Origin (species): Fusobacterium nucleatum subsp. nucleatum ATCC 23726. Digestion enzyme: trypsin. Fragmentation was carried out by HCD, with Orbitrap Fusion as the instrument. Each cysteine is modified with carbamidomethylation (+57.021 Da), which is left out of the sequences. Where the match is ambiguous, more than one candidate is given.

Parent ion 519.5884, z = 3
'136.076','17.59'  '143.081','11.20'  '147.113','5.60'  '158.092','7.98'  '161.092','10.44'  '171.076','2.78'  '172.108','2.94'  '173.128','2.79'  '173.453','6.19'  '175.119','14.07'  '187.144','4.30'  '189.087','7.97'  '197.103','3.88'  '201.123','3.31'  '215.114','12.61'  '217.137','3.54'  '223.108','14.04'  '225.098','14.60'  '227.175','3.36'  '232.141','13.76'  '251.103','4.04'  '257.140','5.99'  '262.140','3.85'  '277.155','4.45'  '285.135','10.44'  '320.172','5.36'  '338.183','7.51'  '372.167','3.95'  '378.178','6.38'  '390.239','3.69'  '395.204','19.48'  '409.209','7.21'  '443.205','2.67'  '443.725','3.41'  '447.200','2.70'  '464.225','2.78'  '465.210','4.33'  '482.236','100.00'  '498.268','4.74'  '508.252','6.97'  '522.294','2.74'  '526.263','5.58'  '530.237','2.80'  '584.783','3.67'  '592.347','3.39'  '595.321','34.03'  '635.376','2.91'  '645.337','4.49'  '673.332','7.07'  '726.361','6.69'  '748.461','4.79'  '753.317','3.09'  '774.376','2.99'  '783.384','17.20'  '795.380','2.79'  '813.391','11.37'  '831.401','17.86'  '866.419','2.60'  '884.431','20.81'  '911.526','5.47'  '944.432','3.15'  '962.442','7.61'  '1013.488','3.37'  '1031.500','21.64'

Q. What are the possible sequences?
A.
#1 STLSHFTGMISYGR: 99%

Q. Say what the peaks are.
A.
| m/z | ion |
|---|---|
| 482.236 | y4 |
| 595.321 | y5 |
| 1031.500 | y9 |
| 884.431 | y8 |
| 395.204 | y3 |
| 831.401 | b8 |
| 136.076 | Imm-Y |
| 783.384 | y7 |
| 225.098 | int SH |
| 175.119 | y1 |
| 223.108 | int SY-CO |
| 232.141 | y2 |
| 215.114 | y2-NH3 |
| 813.391 | b8-H2O |
| 285.135 | int HF |
| 161.092 | a2 |
| 158.092 | y1-NH3 |
| 189.087 | b2 |
| 962.442 | b9 |
| 338.183 | int LSH |
| 673.332 | b6 |
| 508.252 | b5-H2O |
| 726.361 | y6 |
| 378.178 | y3-NH3 |
| 257.140 | int HF-CO |
| 526.263 | b5 |
| 320.172 | int LSH-H2O |
| 498.268 | a5 |
| 645.337 | a6 |
| 465.210 | y4-NH3 |
| 251.103 | int SY |
| 372.167 | int SHF |
| 197.103 | int SH-CO |
| 584.783 | y10++ |
| 1013.488 | y9-H2O |
| 201.123 | int LS |
| 944.432 | b9-H2O |
| 774.376 | b7 |
| 173.128 | int LS-CO |
| 464.225 | y4-H2O |
| 171.076 | b2-H2O |
| 443.205 | int HFTG |
| 866.419 | y8-H2O |